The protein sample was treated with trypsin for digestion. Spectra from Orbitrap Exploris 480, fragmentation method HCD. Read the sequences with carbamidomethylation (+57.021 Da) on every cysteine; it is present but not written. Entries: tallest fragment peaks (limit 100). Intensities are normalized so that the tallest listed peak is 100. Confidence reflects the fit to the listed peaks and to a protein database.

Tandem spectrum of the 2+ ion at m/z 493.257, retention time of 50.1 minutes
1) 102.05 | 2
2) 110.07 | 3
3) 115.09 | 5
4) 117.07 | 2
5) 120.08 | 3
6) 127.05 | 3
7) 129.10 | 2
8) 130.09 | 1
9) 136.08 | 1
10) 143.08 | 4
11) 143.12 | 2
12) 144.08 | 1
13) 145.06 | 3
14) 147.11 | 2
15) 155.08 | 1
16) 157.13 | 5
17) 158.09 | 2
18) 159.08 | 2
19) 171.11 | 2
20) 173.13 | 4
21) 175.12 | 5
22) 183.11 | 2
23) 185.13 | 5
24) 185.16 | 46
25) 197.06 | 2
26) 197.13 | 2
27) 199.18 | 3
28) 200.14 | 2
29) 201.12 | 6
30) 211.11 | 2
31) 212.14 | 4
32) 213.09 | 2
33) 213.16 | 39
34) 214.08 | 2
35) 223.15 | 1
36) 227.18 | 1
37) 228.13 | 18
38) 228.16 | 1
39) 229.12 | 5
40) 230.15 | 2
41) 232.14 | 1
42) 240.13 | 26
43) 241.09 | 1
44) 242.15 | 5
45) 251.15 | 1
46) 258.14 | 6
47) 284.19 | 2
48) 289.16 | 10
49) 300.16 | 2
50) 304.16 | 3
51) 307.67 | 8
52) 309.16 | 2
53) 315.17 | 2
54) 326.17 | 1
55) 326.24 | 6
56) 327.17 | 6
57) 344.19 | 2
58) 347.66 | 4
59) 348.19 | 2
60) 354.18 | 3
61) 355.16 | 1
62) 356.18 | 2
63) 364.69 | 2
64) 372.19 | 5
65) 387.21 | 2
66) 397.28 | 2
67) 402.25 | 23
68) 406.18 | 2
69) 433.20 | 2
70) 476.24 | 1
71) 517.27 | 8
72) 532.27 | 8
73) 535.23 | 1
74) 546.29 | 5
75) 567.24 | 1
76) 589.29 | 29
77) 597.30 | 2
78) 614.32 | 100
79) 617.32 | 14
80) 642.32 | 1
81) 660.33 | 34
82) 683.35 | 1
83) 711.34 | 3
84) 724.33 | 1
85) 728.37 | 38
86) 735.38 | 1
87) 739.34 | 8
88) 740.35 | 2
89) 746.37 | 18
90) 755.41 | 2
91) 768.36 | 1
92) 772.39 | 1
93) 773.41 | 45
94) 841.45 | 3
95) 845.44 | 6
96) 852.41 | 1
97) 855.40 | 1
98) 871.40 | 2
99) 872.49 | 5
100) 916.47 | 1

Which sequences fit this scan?
GSINPDIGGR, probability 99%

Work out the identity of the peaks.
a2 117.07
b2-H2O 127.05
b2 145.06
y1-NH3 158.09
y1 175.12
IGG internal 228.13
a3 230.15
y2 232.14
b3-H2O 240.13
b3 258.14
y3 289.16
y6^2+ 307.67
SIN internal 315.17
PDI internal 326.17
a4 344.19
b4-H2O 354.18
b4-NH3 355.16
y7-NH3^2+ 356.18
y7^2+ 364.69
b4 372.19
y4 402.25
y5 517.27
b6-NH3 567.24
y6 614.32
y7-NH3 711.34
y7 728.37
y8 841.45
Probable second peptide in the scan: IVIAGPSGSGK, charge 2, m/z 493.29; its peaks: y1 147.11, b2 213.16, b3 326.24, y4 348.19, b4 397.28, y6 532.27, y7 589.29, y8 660.33, y9 773.41, y10 872.49